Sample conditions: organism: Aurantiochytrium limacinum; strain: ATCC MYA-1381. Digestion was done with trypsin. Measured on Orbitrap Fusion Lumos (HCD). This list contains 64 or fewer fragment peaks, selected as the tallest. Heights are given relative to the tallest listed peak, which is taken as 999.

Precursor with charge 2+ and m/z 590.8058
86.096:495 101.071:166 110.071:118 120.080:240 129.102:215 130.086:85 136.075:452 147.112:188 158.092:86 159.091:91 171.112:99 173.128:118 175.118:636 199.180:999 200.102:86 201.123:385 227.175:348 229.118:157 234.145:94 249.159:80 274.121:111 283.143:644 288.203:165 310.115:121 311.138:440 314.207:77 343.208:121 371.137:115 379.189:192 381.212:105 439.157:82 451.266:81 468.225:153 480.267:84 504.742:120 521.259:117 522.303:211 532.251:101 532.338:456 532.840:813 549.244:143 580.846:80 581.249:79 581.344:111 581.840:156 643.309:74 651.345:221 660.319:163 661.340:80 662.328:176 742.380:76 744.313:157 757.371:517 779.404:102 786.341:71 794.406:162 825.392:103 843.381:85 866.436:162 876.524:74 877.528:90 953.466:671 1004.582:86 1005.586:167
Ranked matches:
* VACIGAWHPAR (0.80)
* LIEYLMENR (0.05)
Explained peaks, taking the likeliest candidate: {"immonium L/I": 86.096, "immonium H": 110.071, "y1-NH3": 158.092, "immonium W": 159.091, "b2": 171.112, "y1": 175.118, "b3": 274.121, "y3": 343.208, "y4": 480.267, "y7": 794.406}